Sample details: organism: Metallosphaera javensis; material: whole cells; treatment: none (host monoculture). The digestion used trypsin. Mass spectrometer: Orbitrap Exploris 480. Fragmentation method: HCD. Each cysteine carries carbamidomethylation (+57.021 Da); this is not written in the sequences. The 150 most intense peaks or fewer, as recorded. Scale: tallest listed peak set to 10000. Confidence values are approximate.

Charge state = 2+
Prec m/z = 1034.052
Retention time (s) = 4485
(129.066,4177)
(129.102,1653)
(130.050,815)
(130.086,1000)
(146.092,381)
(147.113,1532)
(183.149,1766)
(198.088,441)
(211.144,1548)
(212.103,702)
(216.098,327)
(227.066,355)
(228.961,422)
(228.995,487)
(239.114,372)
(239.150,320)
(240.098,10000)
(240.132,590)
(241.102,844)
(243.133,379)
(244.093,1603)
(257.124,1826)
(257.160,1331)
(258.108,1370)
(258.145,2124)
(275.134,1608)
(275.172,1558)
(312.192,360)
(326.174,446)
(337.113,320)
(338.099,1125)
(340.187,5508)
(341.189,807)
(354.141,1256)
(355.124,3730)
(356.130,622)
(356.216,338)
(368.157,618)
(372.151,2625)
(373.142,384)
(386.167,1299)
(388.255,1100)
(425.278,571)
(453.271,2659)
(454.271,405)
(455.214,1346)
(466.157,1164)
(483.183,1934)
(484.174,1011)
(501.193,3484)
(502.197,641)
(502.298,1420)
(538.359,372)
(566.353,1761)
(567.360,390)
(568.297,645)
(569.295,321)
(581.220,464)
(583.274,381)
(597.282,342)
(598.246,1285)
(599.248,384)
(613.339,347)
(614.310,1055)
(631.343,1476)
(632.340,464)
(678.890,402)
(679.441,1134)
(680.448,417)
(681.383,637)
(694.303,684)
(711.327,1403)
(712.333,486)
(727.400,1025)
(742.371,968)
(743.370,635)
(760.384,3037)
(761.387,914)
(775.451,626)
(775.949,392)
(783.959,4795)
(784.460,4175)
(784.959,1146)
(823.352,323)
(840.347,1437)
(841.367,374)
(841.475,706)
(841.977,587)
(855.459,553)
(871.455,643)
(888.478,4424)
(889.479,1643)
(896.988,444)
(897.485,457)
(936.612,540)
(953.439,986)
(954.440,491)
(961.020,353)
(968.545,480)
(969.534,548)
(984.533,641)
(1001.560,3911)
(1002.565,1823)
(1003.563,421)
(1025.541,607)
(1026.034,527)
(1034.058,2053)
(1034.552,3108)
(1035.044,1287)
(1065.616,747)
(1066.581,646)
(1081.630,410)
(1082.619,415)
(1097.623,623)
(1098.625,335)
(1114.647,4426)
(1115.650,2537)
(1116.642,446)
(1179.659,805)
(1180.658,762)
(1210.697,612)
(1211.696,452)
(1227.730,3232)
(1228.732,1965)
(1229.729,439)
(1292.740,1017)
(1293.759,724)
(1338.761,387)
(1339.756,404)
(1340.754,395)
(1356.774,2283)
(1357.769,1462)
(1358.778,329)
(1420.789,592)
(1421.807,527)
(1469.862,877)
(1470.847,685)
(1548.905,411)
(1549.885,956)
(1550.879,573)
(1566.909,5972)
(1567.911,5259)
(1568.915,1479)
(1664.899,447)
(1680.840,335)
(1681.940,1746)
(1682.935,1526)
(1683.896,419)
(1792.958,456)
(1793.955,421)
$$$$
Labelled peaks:
- 129.10: y1-H2O
- 130.05: b1
- 130.09: y1-NH3
- 147.11: y1
- 183.15: int(PL-CO)
- 211.14: int(PL)
- 216.10: int(QD-CO)
- 240.10: b2-H2O
- 241.10: b2-H2O iso1
- 243.13: int(LE)
- 244.09: int(QD)
- 257.12: int(QQ)
- 257.16: y2-H2O
- 258.11: b2
- 258.15: y2-NH3
- 275.17: y2
- 340.19: int(PLE)
- 341.19: int(PLE) iso1
- 356.22: int(LEI)
- 368.16: b3-H2O
- 372.15: int(QQD)
- 386.17: b3
- 388.26: y3
- 453.27: int(PLEI)
- 454.27: int(PLEI) iso1
- 455.21: int(DPLE)
- 483.18: b4-H2O
- 501.19: b4
- 502.20: b4 iso1
- 502.30: y4
- 566.35: int(PLEIL)
- 567.36: int(PLEIL) iso1
- 581.22: b5-NH3
- 598.25: b5
- 599.25: b5 iso1
- 614.31: y5-NH3
- 631.34: y5
- 632.34: y5 iso1
- 678.89: y11++
- 679.44: int(PLEILL)
- 680.45: int(PLEILL) iso1
- 694.30: b6-NH3
- 711.33: b6
- 712.33: b6 iso1
- 742.37: y6-H2O
- 743.37: y6-H2O iso1
- 760.38: y6
- 761.39: y6 iso1
- 775.45: y13-NH3++
- 775.95: y13-NH3++ iso1
- 783.96: y13++
- 784.46: y13++ iso1
- 784.96: y13++ iso2
- 823.35: b7-NH3
- 841.48: y14++
- 841.98: y14++ iso1
- 871.46: y7-NH3
- 888.48: y7
- 889.48: y7 iso1
- 896.99: y15-NH3++
- 897.49: y15-NH3++ iso1
- 961.02: y16-NH3++
- 969.53: y16++
- 984.53: y8-NH3
- 1001.56: y8
- 1002.57: y8 iso1
- 1003.56: y8 iso2
- 1025.54: precursor-NH3++
- 1026.03: precursor-NH3++ iso1
- 1034.06: precursor++
- 1034.55: precursor++ iso1
- 1035.04: precursor++ iso2
- 1097.62: y9-NH3
- 1098.63: y9-NH3 iso1
- 1114.65: y9
- 1115.65: y9 iso1
- 1210.70: y10-NH3
- 1211.70: y10-NH3 iso1
- 1227.73: y10
- 1228.73: y10 iso1
- 1229.73: y10 iso2
- 1338.76: y11-H2O
- 1339.76: y11-NH3
- 1340.75: y11-NH3 iso1
- 1356.77: y11
- 1357.77: y11 iso1
- 1358.78: y11 iso2
- 1469.86: y12
- 1548.91: y13-H2O
- 1549.89: y13-NH3
- 1550.88: y13-NH3 iso1
- 1566.91: y13
- 1567.91: y13 iso1
- 1568.92: y13 iso2
- 1664.90: y14-NH3
- 1681.94: y14
- 1682.94: y14 iso1
Hits:
1. (ac)-SQQDPLEILLKEENLQK (confidence 0.99)
Modifications: acetylation on the N-terminus | Elemental formula: C90H151N23O32 | Theoretical neutral mass: 2066.0896 Da | Explained intensity: 79% | Bonds covered: 16 of 16 | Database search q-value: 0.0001 | Neutral mass: 2066.089 Da